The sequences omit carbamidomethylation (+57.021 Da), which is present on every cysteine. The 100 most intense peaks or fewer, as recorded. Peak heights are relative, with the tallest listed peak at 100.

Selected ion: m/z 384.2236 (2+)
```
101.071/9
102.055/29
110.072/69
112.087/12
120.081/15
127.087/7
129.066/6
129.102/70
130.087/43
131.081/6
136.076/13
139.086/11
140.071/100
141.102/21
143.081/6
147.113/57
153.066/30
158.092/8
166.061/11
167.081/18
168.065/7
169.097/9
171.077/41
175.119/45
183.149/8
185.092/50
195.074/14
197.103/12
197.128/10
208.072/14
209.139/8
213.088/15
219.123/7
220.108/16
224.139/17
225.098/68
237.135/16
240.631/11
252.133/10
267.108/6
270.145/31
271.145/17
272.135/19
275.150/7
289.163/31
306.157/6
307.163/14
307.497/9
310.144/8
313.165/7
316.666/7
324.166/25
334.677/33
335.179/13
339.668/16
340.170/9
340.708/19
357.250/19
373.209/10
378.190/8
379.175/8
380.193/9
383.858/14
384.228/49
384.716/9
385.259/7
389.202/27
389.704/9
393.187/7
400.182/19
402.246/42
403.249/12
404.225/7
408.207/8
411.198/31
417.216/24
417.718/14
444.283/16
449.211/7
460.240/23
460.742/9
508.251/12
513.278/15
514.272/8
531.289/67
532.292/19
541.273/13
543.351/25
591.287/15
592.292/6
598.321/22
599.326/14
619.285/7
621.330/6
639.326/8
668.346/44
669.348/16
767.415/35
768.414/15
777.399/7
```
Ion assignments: y1 = 147.113 | y3 = 357.250 | y4 = 444.283 | y5 = 543.351 | y6++ = 340.708 | b2 = 225.098 | b3 = 324.166 | b4 = 411.198 | b5 = 508.251 | b6 = 621.330 | y1-H2O = 129.102 | y1-NH3 = 130.087 | b3-H2O = 306.157 | b4-H2O = 393.187 | a2 = 197.103 | imm(H) = 110.072
Interpretation: SHVSPIK [0.99]
Mass error: -1.4 ppm | Cleavages seen: 6 of 6 | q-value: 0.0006 | Observed mass: 766.433 Da

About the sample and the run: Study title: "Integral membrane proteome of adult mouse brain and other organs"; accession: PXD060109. The sample was obtained from Mus musculus. Sample conditions: genotype: wild type; material: intestine; extract: integral membrane fraction (carbonate-extracted); time: adult. The protein sample was treated with trypsin for digestion.